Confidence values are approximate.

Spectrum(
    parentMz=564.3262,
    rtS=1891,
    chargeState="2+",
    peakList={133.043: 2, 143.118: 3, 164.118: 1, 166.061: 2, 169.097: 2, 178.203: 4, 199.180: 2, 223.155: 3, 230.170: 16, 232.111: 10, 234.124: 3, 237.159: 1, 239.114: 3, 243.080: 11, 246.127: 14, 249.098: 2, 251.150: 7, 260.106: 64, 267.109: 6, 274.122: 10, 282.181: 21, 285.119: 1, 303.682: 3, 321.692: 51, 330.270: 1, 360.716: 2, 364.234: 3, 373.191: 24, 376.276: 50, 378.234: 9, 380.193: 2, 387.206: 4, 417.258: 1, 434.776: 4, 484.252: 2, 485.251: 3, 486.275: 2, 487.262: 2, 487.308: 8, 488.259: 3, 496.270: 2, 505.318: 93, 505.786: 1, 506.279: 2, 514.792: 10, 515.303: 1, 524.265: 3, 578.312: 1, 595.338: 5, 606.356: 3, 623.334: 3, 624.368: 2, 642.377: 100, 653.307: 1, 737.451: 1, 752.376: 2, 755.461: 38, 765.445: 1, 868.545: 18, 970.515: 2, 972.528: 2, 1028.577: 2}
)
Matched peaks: y1 +K(+229.16) 376.276, y2 +E 505.318, y3 +H 642.377, y4 +L 755.461, y4^2 378.234, y5 +L 868.545, y5^2 434.776, y6 +C(+57.02) 1028.577, y6^2 514.792, b2 +VC(+57.02) 260.106, b3 +L 373.191, b4 +L 486.275, b5 +H 623.334, b6 +E 752.376, y2-H2O 487.308, y3-H2O 624.368, y4-H2O 737.451, y6-H2O^2 505.786, y6-NH3^2 506.279, a2 232.111, a5 595.338, internal LH-CO 223.155, internal HE-CO 239.114, internal C(+57.02)L-CO 246.127, internal HE-H2O 249.098, internal LH 251.150, internal HE 267.109, internal C(+57.02)L 274.122, internal LLH 364.234, internal LHE 380.193, internal C(+57.02)LL 387.206, internal C(+57.02)LLH 524.265, imm. C(cam) 133.043, tag ion 230.170
Putative peptide: VC(+57.02)LLHEK(+229.16)
Chance of being right: 0.99
Calculated monoisotopic mass: 1126.6372 Da | Mass error: +0.6 ppm | Bonds covered: 6 of 6 | Protein: Albumin (Alb, P07724) | Protein positions: 484-490 | Species: Mus musculus | Order not shown by the fragments: none

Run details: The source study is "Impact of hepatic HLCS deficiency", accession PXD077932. Source organism: Mus musculus. Experimental condition: run type: fraction series; material: liver; genotype: Hlcs floxed; time: 24 h fasted; tmt mix: eGFP-injected control and iCre-injected Hlcs liver knockout; fraction: 15. Enzymatic digestion was performed using trypsin. Setup: Orbitrap Fusion Lumos, HCD.